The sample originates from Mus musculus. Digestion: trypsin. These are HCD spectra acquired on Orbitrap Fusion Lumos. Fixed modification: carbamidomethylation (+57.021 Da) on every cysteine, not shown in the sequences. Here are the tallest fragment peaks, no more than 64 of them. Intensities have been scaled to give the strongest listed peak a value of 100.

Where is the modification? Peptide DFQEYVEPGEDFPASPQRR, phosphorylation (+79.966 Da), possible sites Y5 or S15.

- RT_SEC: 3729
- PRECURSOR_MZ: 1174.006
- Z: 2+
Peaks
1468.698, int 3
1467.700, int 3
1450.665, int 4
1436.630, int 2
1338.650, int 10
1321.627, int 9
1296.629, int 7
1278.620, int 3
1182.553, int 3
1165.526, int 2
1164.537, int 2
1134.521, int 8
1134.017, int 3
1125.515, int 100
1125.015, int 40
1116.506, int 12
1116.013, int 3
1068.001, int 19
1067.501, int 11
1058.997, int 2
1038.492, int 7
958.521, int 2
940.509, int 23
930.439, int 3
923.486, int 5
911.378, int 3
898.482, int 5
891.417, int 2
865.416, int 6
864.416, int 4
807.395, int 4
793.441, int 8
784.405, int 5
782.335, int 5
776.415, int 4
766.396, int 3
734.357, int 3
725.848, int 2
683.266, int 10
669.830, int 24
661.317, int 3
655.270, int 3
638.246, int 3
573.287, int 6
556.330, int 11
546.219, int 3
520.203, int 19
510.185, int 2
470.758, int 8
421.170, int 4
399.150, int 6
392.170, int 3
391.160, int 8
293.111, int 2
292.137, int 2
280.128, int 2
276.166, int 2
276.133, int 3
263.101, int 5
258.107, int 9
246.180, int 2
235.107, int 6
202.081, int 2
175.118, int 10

Site: S15. Peptide: DFQEYVEPGEDFPAS[Phospho]PQRR. The assignment to S15 agrees with b5 at 683.266, b6 at 782.335 and y8 at 1038.492, while the assignment to Y5 does not.

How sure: confident
What each peak is: y1 = 175.118; a2 = 235.107; int QE = 258.107; b2 = 263.101; int FQ = 276.133; int EY = 293.111; b3 = 391.160; int PGED = 399.150; int QEY = 421.170; b4 = 520.203; int PGEDF = 546.219; y4 = 556.330; a5 = 655.270; y12-H3PO4 2+ = 669.830; b5 = 683.266; y13-H3PO4 2+ = 734.357; b6 = 782.335; y7-H3PO4 = 793.441; y15-H3PO4 2+ = 865.416; y7 = 891.417; b7 = 911.378; y8-H3PO4 = 940.509; y8 = 1038.492; y18-H3PO4 2+ = 1067.501; y18-H3PO4 2+ 13C = 1068.001; parent-H3PO4 2+ = 1125.015; parent-H3PO4 2+ 13C = 1125.515; y12-H3PO4 = 1338.650; y12 = 1436.630; y13-H3PO4 = 1467.700; y13-H3PO4 13C = 1468.698